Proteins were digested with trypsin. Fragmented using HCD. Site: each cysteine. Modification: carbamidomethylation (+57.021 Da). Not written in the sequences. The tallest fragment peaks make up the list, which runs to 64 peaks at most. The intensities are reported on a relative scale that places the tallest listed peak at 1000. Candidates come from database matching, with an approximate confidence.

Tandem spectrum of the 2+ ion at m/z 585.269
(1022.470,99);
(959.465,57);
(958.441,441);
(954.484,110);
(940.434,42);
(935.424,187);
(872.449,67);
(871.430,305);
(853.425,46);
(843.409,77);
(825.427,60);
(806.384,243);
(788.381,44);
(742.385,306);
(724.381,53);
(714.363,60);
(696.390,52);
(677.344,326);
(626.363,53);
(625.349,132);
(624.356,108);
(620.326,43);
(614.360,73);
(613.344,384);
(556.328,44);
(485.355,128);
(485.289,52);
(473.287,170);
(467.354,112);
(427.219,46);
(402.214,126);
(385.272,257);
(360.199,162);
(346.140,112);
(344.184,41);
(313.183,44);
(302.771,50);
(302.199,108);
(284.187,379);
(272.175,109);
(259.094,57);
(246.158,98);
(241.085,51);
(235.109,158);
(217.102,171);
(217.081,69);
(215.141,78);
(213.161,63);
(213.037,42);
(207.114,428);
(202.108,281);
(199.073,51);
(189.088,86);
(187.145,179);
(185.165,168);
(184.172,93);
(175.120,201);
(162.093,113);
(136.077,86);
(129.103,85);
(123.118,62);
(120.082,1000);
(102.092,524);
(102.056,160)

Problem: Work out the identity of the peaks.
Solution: 175.12 = y1 +R, 246.16 = y2 +A, 360.20 = y3 +N, 473.29 = y4 +I, 620.33 = y5 +M(ox), 677.34 = y6 +G, 806.38 = y7 +E, 935.42 = y8 +E, 1022.47 = y9 +S, 235.11 = b2 +FS, 556.33 = y5-CH4SO, 613.34 = y6-CH4SO, 742.39 = y7-CH4SO, 788.38 = y7-H2O, 871.43 = y8-CH4SO, 217.10 = b2-H2O, 346.14 = b3-H2O, 207.11 = a2, 102.06 = imm E, 120.08 = imm F

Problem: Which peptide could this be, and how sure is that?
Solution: FSEEGM(ox)INAR
How sure: almost certain
Next best: nothing close

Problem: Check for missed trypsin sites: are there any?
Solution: Missed cleavages: none.

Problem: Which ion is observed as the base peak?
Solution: Ion: imm F. m/z: 120.082. Corresponds to the immonium ion of phenylalanine.